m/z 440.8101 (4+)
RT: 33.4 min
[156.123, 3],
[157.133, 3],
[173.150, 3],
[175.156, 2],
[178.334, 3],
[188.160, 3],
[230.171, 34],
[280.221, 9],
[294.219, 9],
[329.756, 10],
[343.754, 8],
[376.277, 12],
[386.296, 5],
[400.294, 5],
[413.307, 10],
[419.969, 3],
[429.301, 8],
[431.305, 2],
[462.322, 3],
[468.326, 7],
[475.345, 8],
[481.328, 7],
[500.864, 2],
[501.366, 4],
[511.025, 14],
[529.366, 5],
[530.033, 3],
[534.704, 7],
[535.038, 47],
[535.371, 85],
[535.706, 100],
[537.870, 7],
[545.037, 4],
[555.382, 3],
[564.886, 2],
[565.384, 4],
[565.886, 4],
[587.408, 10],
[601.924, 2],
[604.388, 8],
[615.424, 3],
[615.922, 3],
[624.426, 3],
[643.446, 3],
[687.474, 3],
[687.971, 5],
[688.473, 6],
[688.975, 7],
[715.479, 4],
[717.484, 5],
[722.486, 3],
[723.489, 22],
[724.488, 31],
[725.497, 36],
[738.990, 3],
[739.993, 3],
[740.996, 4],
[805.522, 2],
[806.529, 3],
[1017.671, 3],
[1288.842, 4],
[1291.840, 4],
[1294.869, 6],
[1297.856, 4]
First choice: [+229.1629]-K[+229.1629]VIK[+229.1629]EVK[+229.1629]
Chance of being right: 90%
Elemental formula: C71[13C]16H154N14[15N]4O18; Intensity explained: 19%; Backbone bonds with an ion: 6 of 6; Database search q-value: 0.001; Organism: Homo sapiens
What each peak is: {"230.17": "tag ion", "294.22": "b1^2", "343.75": "b2^2", "376.28": "y1", "400.29": "b3^2", "429.30": "b5^3", "462.32": "b6^3", "475.35": "y2", "481.33": "y4^2", "537.87": "y5^2", "587.41": "y6^2", "604.39": "y3", "643.45": "b5^2"}

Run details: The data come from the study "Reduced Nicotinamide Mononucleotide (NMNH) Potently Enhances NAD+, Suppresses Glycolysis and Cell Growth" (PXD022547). Sample: Homo sapiens. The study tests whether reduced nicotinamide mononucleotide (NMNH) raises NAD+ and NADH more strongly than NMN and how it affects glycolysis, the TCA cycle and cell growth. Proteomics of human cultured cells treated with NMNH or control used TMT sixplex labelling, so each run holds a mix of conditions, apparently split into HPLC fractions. Recorded for this sample: material: cultured cells. The enzyme used for digestion was trypsin. Recorded with HCD fragmentation (instrument: Orbitrap Fusion Lumos).